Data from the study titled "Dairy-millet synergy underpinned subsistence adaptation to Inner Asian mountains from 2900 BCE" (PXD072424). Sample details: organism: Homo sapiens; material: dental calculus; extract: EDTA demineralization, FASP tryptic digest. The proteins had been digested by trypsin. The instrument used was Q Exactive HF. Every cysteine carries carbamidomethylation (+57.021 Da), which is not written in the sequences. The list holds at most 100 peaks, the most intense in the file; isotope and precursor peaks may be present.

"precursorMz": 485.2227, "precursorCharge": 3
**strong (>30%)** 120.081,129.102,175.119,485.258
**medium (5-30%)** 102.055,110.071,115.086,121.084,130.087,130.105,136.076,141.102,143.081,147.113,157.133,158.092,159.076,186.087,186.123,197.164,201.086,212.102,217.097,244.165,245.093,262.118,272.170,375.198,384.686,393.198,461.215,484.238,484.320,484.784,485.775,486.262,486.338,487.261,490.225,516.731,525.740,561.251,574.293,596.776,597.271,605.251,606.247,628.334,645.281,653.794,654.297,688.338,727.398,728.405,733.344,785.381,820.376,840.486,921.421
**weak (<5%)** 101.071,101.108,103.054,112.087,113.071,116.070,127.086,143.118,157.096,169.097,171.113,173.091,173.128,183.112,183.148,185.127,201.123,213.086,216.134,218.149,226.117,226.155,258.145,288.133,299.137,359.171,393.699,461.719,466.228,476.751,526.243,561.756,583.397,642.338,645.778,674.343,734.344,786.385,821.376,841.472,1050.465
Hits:
1) FNAAETSKDDAER, probability 0.99
Mods: none
Chemical formula: C59H92N18O25
Matched intensity: 36%
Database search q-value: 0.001
Observed mass: 1452.646 Da
Order taken from the database: A11-E12
Labelled peaks: 175.119 [y1], 375.198 [y3], 490.225 [y4], 605.251 [y5], 733.344 [y6], 820.376 [y7], 921.421 [y8], 461.215 [y8(2+)], 1050.465 [y9], 525.740 [y9(2+)], 561.251 [y10(2+)], 596.776 [y11(2+)], 653.794 [y12(2+)], 262.118 [b2], 158.092 [y1-NH3], 516.731 [y9-H2O(2+)], 645.281 [y12-NH3(2+)], 245.093 [b2-NH3], 101.108 [imm K], 102.055 [imm E], 112.087 [imm R-NH3], 120.081 [imm F], 121.084 [imm F M+1], 461.719 [y8(2+) M+1], 526.243 [y9(2+) M+1], 561.756 [y10(2+) M+1], 645.778 [y12-NH3(2+) M+1], 654.297 [y12(2+) M+1], 734.344 [y6 M+1], 821.376 [y7 M+1]